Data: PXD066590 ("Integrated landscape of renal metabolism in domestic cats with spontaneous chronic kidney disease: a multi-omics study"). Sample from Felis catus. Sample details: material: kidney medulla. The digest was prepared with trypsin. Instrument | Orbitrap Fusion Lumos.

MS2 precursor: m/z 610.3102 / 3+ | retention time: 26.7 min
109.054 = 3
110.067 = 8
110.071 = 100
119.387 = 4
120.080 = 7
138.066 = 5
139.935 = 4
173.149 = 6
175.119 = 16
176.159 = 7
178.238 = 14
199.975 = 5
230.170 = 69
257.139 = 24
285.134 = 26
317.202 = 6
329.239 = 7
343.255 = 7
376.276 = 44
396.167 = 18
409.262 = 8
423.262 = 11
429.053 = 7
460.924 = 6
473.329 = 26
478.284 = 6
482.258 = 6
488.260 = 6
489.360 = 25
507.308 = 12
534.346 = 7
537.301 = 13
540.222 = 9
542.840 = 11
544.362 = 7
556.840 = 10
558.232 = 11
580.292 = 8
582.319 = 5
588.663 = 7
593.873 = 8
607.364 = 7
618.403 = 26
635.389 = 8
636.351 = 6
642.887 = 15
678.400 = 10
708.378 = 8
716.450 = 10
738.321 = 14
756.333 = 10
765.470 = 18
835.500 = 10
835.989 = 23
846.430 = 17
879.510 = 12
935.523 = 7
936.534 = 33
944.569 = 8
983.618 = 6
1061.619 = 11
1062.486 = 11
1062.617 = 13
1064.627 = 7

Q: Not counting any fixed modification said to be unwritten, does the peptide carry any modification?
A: Yes, it bears a TMT 6/10/11-plex tag on K14.

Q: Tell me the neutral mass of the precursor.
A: 1827.909 Da, the result of (m/z minus 1.00728) times 3.

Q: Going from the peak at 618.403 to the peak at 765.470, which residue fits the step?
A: Taking the difference yields 147.067, in agreement with phenylalanine (F), residue mass 147.068.

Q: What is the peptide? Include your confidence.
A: HFEGSPTHGNFELK[TMT6plex], probability 0.99

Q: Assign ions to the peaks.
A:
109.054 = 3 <unknown>
110.067 = 8 <unknown>
110.071 = 100 <imm H>
119.387 = 4 <unknown>
120.080 = 7 <imm F>
138.066 = 5 <unknown>
139.935 = 4 <unknown>
173.149 = 6 <unknown>
175.119 = 16 <unknown>
176.159 = 7 <unknown>
178.238 = 14 <unknown>
199.975 = 5 <unknown>
230.170 = 69 <cleaved tag>
257.139 = 24 <a2>
285.134 = 26 <b2>
317.202 = 6 <unknown>
329.239 = 7 <unknown>
343.255 = 7 <unknown>
376.276 = 44 <y1>
396.167 = 18 <b3-H2O>
409.262 = 8 <unknown>
423.262 = 11 <unknown>
429.053 = 7 <unknown>
460.924 = 6 <unknown>
473.329 = 26 <unknown>
478.284 = 6 <unknown>
482.258 = 6 <unknown>
488.260 = 6 <unknown>
489.360 = 25 <y2>
507.308 = 12 <unknown>
534.346 = 7 <unknown>
537.301 = 13 <y7²⁺>
540.222 = 9 <b5-H2O>
542.840 = 11 <unknown>
544.362 = 7 <unknown>
556.840 = 10 <unknown>
558.232 = 11 <b5>
580.292 = 8 <unknown>
582.319 = 5 <unknown>
588.663 = 7 <unknown>
593.873 = 8 <unknown>
607.364 = 7 <unknown>
618.403 = 26 <y3>
635.389 = 8 <unknown>
636.351 = 6 <y9²⁺>
642.887 = 15 <unknown>
678.400 = 10 <unknown>
708.378 = 8 <y11²⁺>
716.450 = 10 <unknown>
738.321 = 14 <b7-H2O>
756.333 = 10 <b7>
765.470 = 18 <y4>
835.500 = 10 <unknown>
835.989 = 23 <unknown>
846.430 = 17 <y13²⁺>
879.510 = 12 <y5>
935.523 = 7 <unknown>
936.534 = 33 <y6>
944.569 = 8 <unknown>
983.618 = 6 <unknown>
1061.619 = 11 <unknown>
1062.486 = 11 <unknown>
1062.617 = 13 <unknown>
1064.627 = 7 <unknown>

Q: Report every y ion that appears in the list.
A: y1, y2, y3, y4, y5, y6, y7, y9, y11 and y13.

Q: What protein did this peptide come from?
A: Prostaglandin reductase 1 (PTGR1, A0ABI7WHF4), residues 19 to 32.

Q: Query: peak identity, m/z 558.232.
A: The signal at m/z 558.232 is annotated b5: the first 5 residues (HFEGS), charge 1+.

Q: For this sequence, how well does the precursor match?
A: Taking 610.3108 as the calculated m/z, the error equals -1.0 ppm.